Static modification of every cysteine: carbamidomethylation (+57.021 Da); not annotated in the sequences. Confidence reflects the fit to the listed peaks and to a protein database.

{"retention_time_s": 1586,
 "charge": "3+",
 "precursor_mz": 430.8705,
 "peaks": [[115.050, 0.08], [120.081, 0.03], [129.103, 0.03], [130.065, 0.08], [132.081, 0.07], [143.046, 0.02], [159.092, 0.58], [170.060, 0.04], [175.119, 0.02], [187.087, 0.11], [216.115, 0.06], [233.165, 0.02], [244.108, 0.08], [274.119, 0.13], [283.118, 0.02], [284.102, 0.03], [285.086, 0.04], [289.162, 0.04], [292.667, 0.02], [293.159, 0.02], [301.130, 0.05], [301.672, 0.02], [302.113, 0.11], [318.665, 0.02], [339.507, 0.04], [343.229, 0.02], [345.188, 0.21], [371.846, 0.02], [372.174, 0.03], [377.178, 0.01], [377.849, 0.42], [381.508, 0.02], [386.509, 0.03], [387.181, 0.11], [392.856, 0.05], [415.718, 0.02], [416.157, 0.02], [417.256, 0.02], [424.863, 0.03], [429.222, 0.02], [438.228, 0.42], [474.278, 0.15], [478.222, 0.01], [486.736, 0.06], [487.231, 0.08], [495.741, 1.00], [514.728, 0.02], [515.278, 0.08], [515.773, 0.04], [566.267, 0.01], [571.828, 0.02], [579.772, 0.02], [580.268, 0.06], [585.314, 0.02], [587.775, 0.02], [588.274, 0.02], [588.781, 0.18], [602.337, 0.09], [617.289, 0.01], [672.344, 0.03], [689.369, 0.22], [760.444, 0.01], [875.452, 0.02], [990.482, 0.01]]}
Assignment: GGWDWSQGKNR
Confidence: almost certain
PTMs: none
Molecular formula: C56H79N19O17
Monoisotopic mass: 1289.5901 Da
Explained intensity: 73%
Precursor neutral mass: 1289.590 Da
Labelled peaks: 115.050 (b2), 159.092 (immonium W), 175.119 (y1), 216.115 (int GW-CO), 244.108 (int GW), 274.119 (int WS), 283.118 (b3-H2O), 289.162 (y2), 293.159 (y5-NH3^2), 301.130 (b3), 301.672 (y5^2), 302.113 (int WD), 345.188 (y6^2), 392.856 (y9^3), 416.157 (b4), 417.256 (y3), 424.863 (prec-H2O^3), 429.222 (y7-H2O^2), 438.228 (y7^2), 474.278 (y4), 486.736 (y8-H2O^2), 487.231 (y8-NH3^2), 495.741 (y8^2), 579.772 (y9-H2O^2), 580.268 (y9-NH3^2), 585.314 (y5-NH3), 588.781 (y9^2), 602.337 (y5), 617.289 (y10^2), 672.344 (y6-NH3), 689.369 (y6), 875.452 (y7), 990.482 (y8)

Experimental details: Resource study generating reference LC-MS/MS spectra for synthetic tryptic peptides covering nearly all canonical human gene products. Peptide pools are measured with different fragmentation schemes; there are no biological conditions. Experimental condition: run type: standard. Ion dissociation was performed by HCD. No biological sample was used; the peptides were synthesised.